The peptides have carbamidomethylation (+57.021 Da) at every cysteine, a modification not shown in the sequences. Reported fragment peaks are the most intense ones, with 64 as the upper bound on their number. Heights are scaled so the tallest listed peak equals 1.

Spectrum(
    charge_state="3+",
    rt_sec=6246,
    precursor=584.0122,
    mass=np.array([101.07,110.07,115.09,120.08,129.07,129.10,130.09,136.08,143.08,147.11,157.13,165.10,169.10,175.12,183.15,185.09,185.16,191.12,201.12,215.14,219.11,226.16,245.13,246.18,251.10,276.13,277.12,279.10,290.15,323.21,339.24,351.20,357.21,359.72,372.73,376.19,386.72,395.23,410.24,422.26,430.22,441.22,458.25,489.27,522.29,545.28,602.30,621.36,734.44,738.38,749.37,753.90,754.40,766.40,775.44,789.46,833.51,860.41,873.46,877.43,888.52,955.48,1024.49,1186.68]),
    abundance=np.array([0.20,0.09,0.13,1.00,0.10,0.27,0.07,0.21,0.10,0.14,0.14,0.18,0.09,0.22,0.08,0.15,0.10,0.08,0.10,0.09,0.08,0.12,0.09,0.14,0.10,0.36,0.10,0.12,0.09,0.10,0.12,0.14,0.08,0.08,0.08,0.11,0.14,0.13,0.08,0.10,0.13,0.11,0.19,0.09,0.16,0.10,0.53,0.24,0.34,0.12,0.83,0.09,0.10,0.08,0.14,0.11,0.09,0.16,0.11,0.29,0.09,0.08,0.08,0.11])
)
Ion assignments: [(147.11, "y(1) +K"), (246.18, "y(2) +V"), (522.29, "y(4) +FE"), (621.36, "y(5) +V"), (734.44, "y(6) +L"), (833.51, "y(7) +V"), (1186.68, "y(11)"), (129.07, "b(2) +GA"), (129.10, "y(1)-18"), (130.09, "y(1)-17"), (357.21, "y(3)-18"), (101.07, "a(2)"), (323.21, "int PPK"), (339.24, "int PKI"), (376.19, "int VFE"), (489.27, "int LVFE"), (120.08, "imm(F)")]
Potential peptides:
* GAPPKIPANAVLVFEVK (prob. 99%)
Chemical formula: C83H136N20O21
Monoisotopic mass: 1749.0189 Da
Bond coverage: 8 of 16
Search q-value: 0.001
From protein: peptidylprolyl isomerase (DPMN_095461, A0A9D4L7M0)
Position in protein: 115-131
Precursor neutral mass: 1749.015 Da
Stretches of unproven order: G1-A2, P3-I6, P7-A10, F14-E15

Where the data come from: Species: Dreissena rostriformis bugensis. Protease: trypsin. The instrument in this experiment was Q Exactive HF-X.